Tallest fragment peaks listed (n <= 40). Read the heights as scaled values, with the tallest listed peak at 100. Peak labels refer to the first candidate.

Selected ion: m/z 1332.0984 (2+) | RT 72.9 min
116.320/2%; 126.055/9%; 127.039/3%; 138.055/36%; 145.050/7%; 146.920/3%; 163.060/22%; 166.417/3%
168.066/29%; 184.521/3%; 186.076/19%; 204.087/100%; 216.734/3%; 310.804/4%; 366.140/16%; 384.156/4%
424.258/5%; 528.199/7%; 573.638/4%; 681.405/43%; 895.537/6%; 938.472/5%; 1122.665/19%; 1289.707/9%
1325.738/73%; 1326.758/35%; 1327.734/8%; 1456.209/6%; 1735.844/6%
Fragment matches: 895.537 [y9], 681.405 [b7], 424.258 [b4-H2O], 138.055 [oxonium HexNAc fragment], 168.066 [oxonium HexNAc-2H2O], 186.076 [oxonium HexNAc-H2O], 204.087 [oxonium HexNAc], 366.140 [oxonium HexHexNAc], 528.199 [oxonium Hex2HexNAc], 1122.665 [Y0], 1325.738 [Y1]
First choice: N[Glycan:HexNAc2Hex7]LTIPAAGPIR, 90%
Formula: C108H183N17O59
Error: -0.7 ppm
Measured neutral mass: 2662.182 Da
Stretches of unproven order: N1-L2, T3-A7, G8-R11

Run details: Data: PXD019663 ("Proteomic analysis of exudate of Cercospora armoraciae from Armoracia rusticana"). Derived from Cercospora armoraciae. Sample details: material: hyphal exudate droplets; medium: potato dextrose agar; time: 20 days growth. Digested with trypsin. The instrument in this experiment was Orbitrap Fusion Lumos.